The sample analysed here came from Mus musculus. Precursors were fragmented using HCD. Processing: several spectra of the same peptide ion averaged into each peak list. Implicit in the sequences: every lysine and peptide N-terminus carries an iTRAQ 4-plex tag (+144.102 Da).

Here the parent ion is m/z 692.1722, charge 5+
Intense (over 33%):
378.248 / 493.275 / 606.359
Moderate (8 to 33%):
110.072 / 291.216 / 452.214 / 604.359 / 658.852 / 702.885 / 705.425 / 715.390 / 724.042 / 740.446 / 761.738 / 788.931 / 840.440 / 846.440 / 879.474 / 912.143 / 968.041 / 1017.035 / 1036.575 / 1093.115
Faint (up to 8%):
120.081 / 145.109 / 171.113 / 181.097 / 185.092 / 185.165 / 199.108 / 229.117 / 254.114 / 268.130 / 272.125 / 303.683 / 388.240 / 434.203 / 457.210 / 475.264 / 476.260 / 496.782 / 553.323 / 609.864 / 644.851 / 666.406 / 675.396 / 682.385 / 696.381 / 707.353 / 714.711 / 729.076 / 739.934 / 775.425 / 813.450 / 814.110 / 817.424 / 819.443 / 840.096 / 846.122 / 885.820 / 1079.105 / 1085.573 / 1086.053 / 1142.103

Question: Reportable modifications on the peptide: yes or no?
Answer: Yes, it has phosphorylation on S8.

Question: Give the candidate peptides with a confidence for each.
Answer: SRPGRPQS[Phospho]LILFPIMDHLPSSPTVIDSK (0.95)

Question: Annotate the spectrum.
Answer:
* 378.25 = y2
* 493.28 = y3
* 606.36 = y4
* 110.07 = imm H
* 715.39 = b11++
* 291.22 = y1
* 968.04 = b16-H3PO4++
* 788.93 = b12++
* 1017.04 = b16++
* 761.74 = b18+++
* 1093.12 = b18-H3PO4++
* 724.04 = b17+++
* 740.45 = b12-H3PO4++ isotope
* 658.85 = b10++
* 1036.58 = b17-H3PO4++
* 705.43 = y5
* 475.26 = y3-H2O
* 254.11 = internal PSS-H2O
* 666.41 = b11-H3PO4++
* 181.10 = internal PT-H2O
* 1142.10 = b18++
* 496.78 = b8-H3PO4++
* 739.93 = b12-H3PO4++
* 553.32 = b9-H3PO4++
* 120.08 = imm F
* 145.11 = tag ion
* 229.12 = internal ID
* 171.11 = internal PT-CO
* 303.68 = y4++
* 272.13 = internal PSS
* 199.11 = internal PT
* 476.26 = y3-H2O isotope
* 185.09 = internal PS
* 388.24 = b2
* 707.35 = internal PIMDHL
* 457.21 = internal PIMD
* 609.86 = b10-H3PO4++

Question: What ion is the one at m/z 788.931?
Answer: The peak at m/z 788.931 is assigned to b12++, which represents the first 12 residues (SRPGRPQSLILF), charge 2+.

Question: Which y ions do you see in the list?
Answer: y1, y2, y3, y4 and y5.